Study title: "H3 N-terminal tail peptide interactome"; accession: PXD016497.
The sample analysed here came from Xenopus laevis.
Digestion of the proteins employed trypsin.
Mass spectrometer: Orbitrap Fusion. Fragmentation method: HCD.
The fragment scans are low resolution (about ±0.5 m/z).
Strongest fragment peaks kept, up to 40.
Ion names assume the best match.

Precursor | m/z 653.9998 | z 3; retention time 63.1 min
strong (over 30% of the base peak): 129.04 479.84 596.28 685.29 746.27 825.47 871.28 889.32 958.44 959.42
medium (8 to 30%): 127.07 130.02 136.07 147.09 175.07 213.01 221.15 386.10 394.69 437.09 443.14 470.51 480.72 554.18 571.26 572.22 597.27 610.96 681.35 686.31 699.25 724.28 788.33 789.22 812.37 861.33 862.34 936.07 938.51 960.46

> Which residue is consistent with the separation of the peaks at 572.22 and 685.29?
It works out to 113.07, which fits leucine or isoleucine (L/I) (residue mass 113.08).

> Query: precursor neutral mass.
1958.978 Da, from (m/z − 1.00728) × 3.

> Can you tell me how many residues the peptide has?
Number of residues: 17.

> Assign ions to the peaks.
y1 +K = 147.09; y6 = 746.27; y7 +D = 861.33; y8 +P = 958.44; y8^2 = 479.84; y15^3 = 571.26; b3 +TFH = 386.10; b5 +AD = 572.22; b6 +I = 685.29; b7 +C = 788.33; b7^2 = 394.69; b8 +T = 889.32; y1-18 = 129.04; b5-18 = 554.18; b8-18 = 871.28; a2 = 221.15; b6 13C = 686.31; y8 13C = 959.42

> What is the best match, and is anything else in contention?
TFHADICTLPDTEKQIK
Probability correct: 0.99

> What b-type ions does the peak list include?
b3, b5, b6, b7 and b8.

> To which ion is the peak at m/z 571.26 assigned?
m/z 571.26, ion y15^3, the last 15 residues (HADICTLPDTEKQIK), charge 3+.

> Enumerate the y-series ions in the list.
y1, y6, y7, y8 and y15.

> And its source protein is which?
Albumin (ALB, P02769, Bos taurus), residues 531 to 547.